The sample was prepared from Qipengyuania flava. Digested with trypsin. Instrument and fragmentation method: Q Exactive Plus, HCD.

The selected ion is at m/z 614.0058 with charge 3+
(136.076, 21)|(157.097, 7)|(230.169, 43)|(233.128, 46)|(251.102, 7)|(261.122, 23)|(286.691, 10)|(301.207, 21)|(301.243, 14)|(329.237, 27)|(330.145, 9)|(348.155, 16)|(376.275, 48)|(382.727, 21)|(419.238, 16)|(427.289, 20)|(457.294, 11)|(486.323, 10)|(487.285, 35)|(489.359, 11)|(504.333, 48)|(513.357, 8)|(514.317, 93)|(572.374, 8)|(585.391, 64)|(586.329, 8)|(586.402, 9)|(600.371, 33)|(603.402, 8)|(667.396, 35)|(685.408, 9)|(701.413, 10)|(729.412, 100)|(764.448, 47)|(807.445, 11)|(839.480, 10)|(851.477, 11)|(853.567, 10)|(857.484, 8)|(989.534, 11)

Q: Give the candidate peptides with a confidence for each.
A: (tmt)-AWIEPYSPYQK(tmt) (99%)

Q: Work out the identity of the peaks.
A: b4 729.412, y2 504.333, y1 376.275, y4 764.448, internal PY-CO 233.128, cleaved tag 230.169, y3 667.396, b2 487.285, b3 600.371, internal PY 261.122, imm(Y) 136.076, y4++ 382.727, b1 301.207, internal PYS 348.155, b6 989.534, y5 851.477, y2-H2O 486.323, a4 701.413, internal PYS-H2O 330.145, a3 572.374, internal YS 251.102

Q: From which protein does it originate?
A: Peptidase (EKJ_22770, A0A3T1CKG3), residues 619 to 629; the same sequence is also encoded elsewhere (other genes: 1).

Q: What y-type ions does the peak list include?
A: y1, y2, y3, y4 and y5.